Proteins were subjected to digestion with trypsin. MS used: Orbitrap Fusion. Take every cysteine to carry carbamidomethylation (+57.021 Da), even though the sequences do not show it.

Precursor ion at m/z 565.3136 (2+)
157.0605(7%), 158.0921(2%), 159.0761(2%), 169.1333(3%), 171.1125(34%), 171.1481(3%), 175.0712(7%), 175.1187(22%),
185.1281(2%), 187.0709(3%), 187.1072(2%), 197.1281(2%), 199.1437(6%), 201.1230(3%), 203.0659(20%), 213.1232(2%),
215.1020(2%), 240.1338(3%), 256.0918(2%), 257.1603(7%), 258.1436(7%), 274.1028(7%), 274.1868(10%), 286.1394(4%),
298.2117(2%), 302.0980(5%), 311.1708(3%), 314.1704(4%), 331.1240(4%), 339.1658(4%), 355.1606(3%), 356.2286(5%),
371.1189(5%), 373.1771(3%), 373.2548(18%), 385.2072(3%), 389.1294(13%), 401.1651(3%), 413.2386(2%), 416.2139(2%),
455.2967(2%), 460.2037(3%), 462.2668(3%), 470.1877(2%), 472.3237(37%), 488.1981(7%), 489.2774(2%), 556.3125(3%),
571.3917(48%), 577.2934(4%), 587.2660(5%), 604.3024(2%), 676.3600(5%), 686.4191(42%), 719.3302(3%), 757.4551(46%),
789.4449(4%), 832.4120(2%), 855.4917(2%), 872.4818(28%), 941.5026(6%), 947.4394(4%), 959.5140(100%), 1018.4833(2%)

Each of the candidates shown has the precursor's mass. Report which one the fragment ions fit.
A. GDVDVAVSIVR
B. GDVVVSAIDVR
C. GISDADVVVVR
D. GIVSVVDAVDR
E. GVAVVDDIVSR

C, that is, GISDADVVVVR. Matched fragment ions of the b and y series: 2 for A, 2 for B, 11 for C, 3 for D and 1 for E.

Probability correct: 99%
Peaks accounted for: 175.1187 is y1, 274.1868 is y2, 373.2548 is y3, 472.3237 is y4, 571.3917 is y5, 686.4191 is y6, 757.4551 is y7, 872.4818 is y8, 959.5140 is y9, 171.1125 is b2, 258.1436 is b3, 158.0921 is y1-NH3, 257.1603 is y2-NH3, 356.2286 is y3-NH3, 455.2967 is y4-NH3, 941.5026 is y9-H2O, 240.1338 is b3-H2O, 355.1606 is b4-H2O, 556.3125 is precursor-H2O^2, 159.0761 is int. DA-CO, 171.1481 is int. VV-CO, 175.0712 is int. SD-CO, 187.0709 is int. DA, 187.1072 is int. DV-CO, 199.1437 is int. VV, 201.1230 is int. IS, 203.0659 is int. SD, 215.1020 is int. DV, 256.0918 is int. SDA-H2O, 274.1028 is int. SDA, 286.1394 is int. ADV, 298.2117 is int. VVV, 302.0980 is int. DAD, 314.1704 is int. DVV, 385.2072 is int. ADVV, 389.1294 is int. SDAD, 401.1651 is int. DADV
Looks chimeric with: LADLDDLSNR, charge 2, m/z 566.28; its peaks: 185.1281 is b2, 413.2386 is b4, 489.2774 is y4, 604.3024 is y5, 719.3302 is y6, 832.4120 is y7, 947.4394 is y8, 1018.4833 is y9